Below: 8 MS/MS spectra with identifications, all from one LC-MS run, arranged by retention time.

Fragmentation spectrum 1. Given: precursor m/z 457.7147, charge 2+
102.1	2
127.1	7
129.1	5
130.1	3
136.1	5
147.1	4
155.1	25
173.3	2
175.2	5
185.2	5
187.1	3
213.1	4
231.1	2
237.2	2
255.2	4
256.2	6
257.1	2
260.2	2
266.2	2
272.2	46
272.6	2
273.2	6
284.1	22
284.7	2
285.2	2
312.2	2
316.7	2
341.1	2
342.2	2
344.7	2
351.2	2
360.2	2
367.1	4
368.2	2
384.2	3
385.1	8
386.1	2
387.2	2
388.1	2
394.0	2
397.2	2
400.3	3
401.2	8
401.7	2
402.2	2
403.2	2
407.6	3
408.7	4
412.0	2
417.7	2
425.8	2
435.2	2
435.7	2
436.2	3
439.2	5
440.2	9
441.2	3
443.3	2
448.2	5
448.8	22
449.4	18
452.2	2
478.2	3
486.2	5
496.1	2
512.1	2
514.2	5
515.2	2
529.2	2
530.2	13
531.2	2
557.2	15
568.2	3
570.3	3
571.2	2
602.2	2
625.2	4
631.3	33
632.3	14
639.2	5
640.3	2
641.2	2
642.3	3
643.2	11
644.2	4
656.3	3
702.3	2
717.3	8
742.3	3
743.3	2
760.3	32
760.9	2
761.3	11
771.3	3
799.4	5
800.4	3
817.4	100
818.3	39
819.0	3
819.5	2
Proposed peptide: PGETEEPR (prob. 0.99)
Interpreted peaks:
127.1  a2
155.1  b2
175.2  y1
255.2  y2-17
256.2  a3
272.2  y2
284.1  b3
367.1  b4-18
385.1  b4
386.1  b4 isotope
401.2  y3
448.8  prec-18^2+
486.2  a5
496.1  b5-18
514.2  b5
530.2  y4
531.2  y4 isotope
625.2  b6-18
631.3  y5
632.3  y5 isotope
643.2  b6
644.2  b6 isotope
760.3  y6
799.4  y7-18
817.4  y7
818.3  y7 isotope

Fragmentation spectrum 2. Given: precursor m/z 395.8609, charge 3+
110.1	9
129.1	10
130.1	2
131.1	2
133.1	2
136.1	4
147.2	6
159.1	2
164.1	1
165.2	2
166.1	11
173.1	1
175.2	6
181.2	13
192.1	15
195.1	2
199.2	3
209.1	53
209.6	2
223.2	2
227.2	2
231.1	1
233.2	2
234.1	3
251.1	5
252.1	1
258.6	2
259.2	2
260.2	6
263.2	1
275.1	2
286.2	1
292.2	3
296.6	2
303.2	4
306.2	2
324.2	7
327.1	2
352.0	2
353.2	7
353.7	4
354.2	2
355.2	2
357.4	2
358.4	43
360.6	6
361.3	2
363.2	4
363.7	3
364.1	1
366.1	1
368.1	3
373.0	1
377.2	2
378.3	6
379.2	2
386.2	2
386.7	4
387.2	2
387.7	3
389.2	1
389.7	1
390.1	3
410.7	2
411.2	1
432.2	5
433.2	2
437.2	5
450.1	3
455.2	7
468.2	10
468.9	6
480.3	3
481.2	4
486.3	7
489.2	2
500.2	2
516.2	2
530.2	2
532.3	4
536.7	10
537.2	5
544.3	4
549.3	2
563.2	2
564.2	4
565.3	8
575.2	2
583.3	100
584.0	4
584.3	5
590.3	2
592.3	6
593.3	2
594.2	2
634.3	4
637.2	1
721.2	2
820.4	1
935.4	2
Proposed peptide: LHDDLC[+57.0215]EKR (prob. 0.90)
Interpreted peaks:
110.1  H immonium
175.2  y1
223.2  a2
251.1  b2
303.2  y2
353.2  y5^2+
358.4  y8^3+
432.2  y3
433.2  y3 isotope
468.2  y7^2+
481.2  b4
536.7  y8^2+
592.3  y4
593.3  y4 isotope
594.2  b5

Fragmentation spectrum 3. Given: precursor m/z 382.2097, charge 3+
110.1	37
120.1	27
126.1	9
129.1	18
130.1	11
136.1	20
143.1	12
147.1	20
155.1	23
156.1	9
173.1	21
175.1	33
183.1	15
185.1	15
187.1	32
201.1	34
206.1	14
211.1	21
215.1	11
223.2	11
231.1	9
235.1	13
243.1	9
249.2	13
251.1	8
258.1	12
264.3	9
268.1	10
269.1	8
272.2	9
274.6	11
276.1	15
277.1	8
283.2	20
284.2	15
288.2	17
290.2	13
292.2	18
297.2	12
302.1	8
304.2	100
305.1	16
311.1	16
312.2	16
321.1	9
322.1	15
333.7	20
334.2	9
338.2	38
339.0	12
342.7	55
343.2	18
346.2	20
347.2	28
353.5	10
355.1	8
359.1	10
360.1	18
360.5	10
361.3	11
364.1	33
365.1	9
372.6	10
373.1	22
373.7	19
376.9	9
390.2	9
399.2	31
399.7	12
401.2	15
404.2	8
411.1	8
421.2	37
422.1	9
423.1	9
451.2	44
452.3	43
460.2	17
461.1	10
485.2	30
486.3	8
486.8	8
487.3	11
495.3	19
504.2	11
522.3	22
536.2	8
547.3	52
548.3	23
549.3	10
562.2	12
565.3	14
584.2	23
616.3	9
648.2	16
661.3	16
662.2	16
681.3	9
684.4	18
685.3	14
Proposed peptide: M[+15.9949]SLIHSIATR (prob. 0.99)
Interpreted peaks:
110.1  H immonium
175.1  y1
235.1  b2
276.1  y2
304.2  y8^3+
342.7  y6^2+
347.2  y3
399.2  y7^2+
460.2  y4
547.3  y5
548.3  y5 isotope
684.4  y6

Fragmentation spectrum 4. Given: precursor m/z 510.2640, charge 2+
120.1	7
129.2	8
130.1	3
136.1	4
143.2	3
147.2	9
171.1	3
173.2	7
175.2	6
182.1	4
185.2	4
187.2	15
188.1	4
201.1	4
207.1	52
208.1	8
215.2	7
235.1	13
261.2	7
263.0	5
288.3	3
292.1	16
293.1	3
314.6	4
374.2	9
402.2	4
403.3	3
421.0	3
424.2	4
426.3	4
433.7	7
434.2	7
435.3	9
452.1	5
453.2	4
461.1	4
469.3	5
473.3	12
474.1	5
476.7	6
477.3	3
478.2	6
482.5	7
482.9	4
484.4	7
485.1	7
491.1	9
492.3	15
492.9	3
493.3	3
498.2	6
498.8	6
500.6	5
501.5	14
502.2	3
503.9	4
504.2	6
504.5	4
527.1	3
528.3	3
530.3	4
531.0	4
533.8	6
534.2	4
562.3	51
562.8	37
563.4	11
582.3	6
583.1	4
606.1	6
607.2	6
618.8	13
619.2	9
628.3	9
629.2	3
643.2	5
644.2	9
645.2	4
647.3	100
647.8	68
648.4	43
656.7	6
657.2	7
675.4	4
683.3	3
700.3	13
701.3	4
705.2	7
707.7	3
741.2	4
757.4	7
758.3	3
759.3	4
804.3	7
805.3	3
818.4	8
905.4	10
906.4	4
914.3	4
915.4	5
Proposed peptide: DGM[+15.9949]NIVLNK (prob. 0.90)
Interpreted peaks:
129.2  y1-18
147.2  y1
173.2  b2
261.2  y2
292.1  a3
374.2  y3
434.2  b4
473.3  y4
474.1  y4 isotope
501.5  prec-18^2+
628.3  b6-18
700.3  y6
701.3  y6 isotope
759.3  b7

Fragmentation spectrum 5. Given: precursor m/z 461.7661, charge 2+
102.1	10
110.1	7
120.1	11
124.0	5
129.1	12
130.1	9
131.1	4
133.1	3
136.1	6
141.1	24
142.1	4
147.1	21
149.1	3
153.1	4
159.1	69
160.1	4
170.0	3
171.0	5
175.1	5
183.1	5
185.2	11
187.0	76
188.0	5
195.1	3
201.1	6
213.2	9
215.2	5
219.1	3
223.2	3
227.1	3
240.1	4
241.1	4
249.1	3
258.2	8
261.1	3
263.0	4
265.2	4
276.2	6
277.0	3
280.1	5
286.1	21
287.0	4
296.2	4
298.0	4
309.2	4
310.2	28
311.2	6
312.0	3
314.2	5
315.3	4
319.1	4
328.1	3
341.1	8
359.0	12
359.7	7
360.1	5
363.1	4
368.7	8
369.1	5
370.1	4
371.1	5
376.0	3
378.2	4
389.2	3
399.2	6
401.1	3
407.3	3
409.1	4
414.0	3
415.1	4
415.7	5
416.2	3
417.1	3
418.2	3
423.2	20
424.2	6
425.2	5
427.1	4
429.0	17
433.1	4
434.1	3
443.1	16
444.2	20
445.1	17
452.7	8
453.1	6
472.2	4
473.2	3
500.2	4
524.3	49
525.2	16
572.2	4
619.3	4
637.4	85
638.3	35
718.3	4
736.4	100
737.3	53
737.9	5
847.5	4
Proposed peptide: GEVLTLYK (prob. 0.99)
Interpreted peaks:
129.1  y1-18
136.1  Y immonium
147.1  y1
159.1  a2
187.0  b2
258.2  a3
286.1  b3
310.2  y2
399.2  b4
423.2  y3
424.2  y3 isotope
500.2  b5
524.3  y4
525.2  y4 isotope
637.4  y5
638.3  y5 isotope
736.4  y6
737.3  y6 isotope
847.5  y7-18

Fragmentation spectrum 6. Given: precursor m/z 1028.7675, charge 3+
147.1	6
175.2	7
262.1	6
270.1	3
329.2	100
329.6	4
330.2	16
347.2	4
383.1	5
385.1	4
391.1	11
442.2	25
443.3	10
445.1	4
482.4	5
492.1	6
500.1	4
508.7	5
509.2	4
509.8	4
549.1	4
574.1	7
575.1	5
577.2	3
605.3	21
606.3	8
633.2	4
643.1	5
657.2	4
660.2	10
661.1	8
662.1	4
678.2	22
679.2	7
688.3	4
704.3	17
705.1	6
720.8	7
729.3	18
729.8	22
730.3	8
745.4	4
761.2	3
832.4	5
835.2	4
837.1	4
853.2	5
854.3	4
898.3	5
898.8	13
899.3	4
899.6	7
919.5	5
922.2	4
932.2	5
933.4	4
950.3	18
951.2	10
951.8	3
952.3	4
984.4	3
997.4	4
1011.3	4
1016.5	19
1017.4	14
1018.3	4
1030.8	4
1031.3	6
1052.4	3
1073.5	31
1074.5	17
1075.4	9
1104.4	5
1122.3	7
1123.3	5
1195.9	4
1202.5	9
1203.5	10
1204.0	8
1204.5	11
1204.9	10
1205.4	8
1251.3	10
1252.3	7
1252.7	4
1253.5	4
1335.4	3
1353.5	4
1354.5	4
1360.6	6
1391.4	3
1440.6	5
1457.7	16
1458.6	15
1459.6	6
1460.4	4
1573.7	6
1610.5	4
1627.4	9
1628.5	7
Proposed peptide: TC[+57.0215]ETGEPM[+15.9949]EAETC[+57.0215]DPGTEGPSQVYLPGR (prob. 0.99)
Interpreted peaks:
175.2  y1
262.1  b2
329.2  y3
391.1  b3
442.2  y4
443.3  y4 isotope
492.1  b4
508.7  y9^2+
549.1  b5
605.3  y5
606.3  y5 isotope
660.2  b6-18
678.2  b6
679.2  b6 isotope
704.3  y6
729.8  y14^2+
832.4  y7
919.5  y8
922.2  b8
1016.5  y9
1073.5  y10
1074.5  y10 isotope
1104.4  b10-18
1122.3  b10
1123.3  b10 isotope
1202.5  y11
1204.5  y22^2+
1251.3  b11
1252.3  b11 isotope
1360.6  y13
1457.7  y14
1458.6  y14 isotope
1627.4  b14
1628.5  b14 isotope

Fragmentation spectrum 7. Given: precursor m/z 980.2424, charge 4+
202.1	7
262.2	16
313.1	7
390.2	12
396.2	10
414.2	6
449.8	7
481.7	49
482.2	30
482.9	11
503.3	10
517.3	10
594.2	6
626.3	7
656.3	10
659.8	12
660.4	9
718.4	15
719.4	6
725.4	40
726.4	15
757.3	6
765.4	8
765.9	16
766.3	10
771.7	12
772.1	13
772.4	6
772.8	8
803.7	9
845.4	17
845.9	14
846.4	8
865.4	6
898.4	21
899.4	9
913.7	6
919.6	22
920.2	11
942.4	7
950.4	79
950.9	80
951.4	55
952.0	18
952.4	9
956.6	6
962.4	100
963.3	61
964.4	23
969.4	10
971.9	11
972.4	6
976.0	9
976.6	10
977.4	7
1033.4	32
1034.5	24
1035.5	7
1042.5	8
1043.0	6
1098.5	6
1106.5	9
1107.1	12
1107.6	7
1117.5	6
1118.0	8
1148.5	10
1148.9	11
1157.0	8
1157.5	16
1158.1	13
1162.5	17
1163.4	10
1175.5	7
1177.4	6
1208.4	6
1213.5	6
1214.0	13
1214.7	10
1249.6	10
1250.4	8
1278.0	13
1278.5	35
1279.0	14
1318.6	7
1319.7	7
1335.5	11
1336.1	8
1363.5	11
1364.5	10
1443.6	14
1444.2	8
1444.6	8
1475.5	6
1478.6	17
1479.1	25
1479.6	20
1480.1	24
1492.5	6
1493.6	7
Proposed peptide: RVEIQVPKPAEAPNC[+57.0215]PLPSQTLENSEAPM[+15.9949]SQLQSR (prob. 0.99)
Interpreted peaks:
262.2  y2
390.2  y3
481.7  y8^2+
503.3  y4
517.3  y9^2+
626.3  b5
659.8  b12^2+
718.4  y6
719.4  y6 isotope
725.4  b6
726.4  b6 isotope
765.4  b14^2+
845.4  b15^2+
865.4  y7
919.6  b25^3+
950.9  b17^2+
962.4  y8
963.3  y8 isotope
976.0  prec-18^4+
1033.4  y9
1034.5  y9 isotope
1042.5  b19^2+
1107.1  b20^2+
1157.5  b21^2+
1162.5  y10
1163.4  y10 isotope
1249.6  y11
1250.4  y11 isotope
1278.5  b23^2+
1318.6  b12
1336.1  y24^2+
1363.5  y12
1364.5  y12 isotope
1443.6  b26^2+
1479.1  b27^2+
1492.5  y13

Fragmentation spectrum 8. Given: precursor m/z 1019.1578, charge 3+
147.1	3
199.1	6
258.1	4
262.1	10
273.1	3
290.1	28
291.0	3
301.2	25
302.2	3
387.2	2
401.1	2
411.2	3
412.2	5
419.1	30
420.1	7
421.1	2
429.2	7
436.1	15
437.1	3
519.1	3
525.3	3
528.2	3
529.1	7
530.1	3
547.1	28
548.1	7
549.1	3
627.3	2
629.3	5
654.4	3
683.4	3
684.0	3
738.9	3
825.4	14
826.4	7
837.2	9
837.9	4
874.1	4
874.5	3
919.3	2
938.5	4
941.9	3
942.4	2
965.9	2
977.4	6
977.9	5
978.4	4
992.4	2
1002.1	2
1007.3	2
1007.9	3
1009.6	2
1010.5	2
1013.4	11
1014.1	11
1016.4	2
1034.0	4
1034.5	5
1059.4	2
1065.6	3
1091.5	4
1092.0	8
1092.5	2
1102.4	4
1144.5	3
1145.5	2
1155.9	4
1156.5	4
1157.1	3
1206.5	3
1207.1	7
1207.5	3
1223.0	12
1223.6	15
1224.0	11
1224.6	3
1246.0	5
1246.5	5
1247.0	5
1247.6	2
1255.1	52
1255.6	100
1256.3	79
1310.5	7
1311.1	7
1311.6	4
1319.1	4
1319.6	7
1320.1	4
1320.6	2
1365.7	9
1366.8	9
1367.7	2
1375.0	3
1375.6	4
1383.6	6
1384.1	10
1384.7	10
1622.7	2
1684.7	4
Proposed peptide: C[+57.0215]EEQPTEDIAM[+15.9949]IEQPSKDIPVTVQPGK (prob. 0.99)
Interpreted peaks:
147.1  y1
262.1  a2
290.1  b2
301.2  y3
401.1  b3-18
411.2  y4-18
412.2  y4-17
419.1  b3
420.1  b3 isotope
429.2  y4
528.2  y5
529.1  b4-18
547.1  b4
548.1  b4 isotope
629.3  y6
683.4  y13^2+
825.4  y8
826.4  y8 isotope
837.2  y23^3+ or b14-18^2+
938.5  y9
941.9  y17^2+
977.4  y18^2+
1002.1  b17^2+
1013.4  prec-18^3+
1034.0  y19^2+
1059.4  b18^2+
1091.5  y20^2+
1102.4  b9
1255.1  y23^2+
1319.1  y24^2+
1365.7  y13
1366.8  y13 isotope
1384.1  y25^2+

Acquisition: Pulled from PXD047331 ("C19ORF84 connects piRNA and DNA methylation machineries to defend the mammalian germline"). The biological material was derived from Mus musculus. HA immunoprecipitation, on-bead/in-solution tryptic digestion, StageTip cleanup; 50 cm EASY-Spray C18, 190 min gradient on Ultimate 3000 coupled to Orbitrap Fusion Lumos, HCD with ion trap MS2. Protease: trypsin. Recorded with HCD fragmentation (instrument: Orbitrap Fusion Lumos). Fragment masses are of low resolution, good to about 0.5 m/z.